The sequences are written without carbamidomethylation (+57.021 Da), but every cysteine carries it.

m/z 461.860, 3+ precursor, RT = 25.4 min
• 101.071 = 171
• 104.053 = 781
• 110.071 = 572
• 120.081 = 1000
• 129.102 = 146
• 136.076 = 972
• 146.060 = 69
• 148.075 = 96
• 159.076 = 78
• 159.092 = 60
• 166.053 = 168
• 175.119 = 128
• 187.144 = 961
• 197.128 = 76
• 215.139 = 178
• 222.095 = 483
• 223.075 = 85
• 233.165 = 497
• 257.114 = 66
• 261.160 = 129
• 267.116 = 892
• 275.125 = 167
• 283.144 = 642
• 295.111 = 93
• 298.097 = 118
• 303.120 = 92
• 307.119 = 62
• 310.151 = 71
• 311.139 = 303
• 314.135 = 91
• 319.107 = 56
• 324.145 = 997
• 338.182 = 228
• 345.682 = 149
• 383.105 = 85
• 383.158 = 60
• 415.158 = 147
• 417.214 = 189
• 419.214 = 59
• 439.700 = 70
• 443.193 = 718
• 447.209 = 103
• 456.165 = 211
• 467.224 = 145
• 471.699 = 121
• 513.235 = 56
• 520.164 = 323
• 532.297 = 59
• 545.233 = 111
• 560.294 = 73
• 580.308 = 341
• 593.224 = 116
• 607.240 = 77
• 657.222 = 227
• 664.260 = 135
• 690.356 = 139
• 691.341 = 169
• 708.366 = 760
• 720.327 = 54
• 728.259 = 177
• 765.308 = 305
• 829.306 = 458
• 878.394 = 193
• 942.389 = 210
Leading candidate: MYFLTAHHCGM[Oxidation] (0.99)
PTMs: oxidation on M11 | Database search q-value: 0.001
Fragment matches: imm(M) = 104.05, imm(H) = 110.07, imm(F) = 120.08, imm(Y) = 136.08, y_2-CH4SO = 159.08, y_1 = 166.05, y_2 = 223.08, a_2 = 267.12, b_2 = 295.11, int(TAH) = 310.15, y_3-CH4SO = 319.11, y_3 = 383.11, y_7-CH4SO²⁺ = 383.16, y_7²⁺ = 415.16, y_8-CH4SO²⁺ = 439.70, int(TAHH) = 447.21, y_4-CH4SO = 456.17, y_8²⁺ = 471.70, y_9-CH4SO²⁺ = 513.24, y_4 = 520.16, y_9²⁺ = 545.23, y_5-CH4SO = 593.22, y_5 = 657.22, y_6-CH4SO = 664.26, y_6 = 728.26, y_7-CH4SO = 765.31, y_7 = 829.31, y_8-CH4SO = 878.39, y_8 = 942.39

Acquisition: Organism of origin: Homo sapiens. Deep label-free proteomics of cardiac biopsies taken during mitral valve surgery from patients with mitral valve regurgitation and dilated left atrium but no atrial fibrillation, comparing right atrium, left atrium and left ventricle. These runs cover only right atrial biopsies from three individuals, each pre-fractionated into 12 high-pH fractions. Recorded for this sample: material: right atrium biopsy; clinical group: mitral valve regurgitation; fraction: 5. The digestion used trypsin. Precursors were fragmented using HCD; instrument: Q Exactive.